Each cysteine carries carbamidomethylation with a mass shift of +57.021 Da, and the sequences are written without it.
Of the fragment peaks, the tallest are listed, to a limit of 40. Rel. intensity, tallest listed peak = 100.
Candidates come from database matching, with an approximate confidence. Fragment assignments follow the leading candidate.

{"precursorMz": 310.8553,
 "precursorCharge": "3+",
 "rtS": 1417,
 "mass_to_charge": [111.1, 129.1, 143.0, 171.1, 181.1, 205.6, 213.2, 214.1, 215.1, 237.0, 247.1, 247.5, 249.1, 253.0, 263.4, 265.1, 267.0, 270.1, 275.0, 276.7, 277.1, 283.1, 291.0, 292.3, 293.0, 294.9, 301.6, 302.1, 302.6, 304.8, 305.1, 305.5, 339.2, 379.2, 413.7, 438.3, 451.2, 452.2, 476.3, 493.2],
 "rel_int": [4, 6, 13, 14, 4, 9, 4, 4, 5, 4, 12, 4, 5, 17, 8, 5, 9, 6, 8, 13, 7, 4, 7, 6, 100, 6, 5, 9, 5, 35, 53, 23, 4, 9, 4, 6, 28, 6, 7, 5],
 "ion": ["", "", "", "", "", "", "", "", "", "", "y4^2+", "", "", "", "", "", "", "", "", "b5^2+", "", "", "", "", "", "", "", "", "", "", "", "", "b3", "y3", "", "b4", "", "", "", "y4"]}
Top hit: KLPVNGFR (0.98)
Calculated monoisotopic mass: 929.5447 Da | Backbone bonds with an ion: 3 of 7 | From protein: DNA topoisomerase 2-beta (Top2b, Q64511) | Protein positions: 270-277 | Protein's organism: Mus musculus | Precursor neutral mass: 929.544 Da | Order not shown by the fragments: K1-P3, G6-R8

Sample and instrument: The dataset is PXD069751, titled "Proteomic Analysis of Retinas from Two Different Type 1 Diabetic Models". In terms of species, the sample is from Mus musculus. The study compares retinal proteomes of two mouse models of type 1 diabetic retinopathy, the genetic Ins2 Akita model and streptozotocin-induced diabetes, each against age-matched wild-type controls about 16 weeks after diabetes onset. Digestion: trypsin. Fragment spectra were generated by CID and measured on Orbitrap Eclipse. Low-resolution MS/MS; allow 0.5 m/z on fragment masses.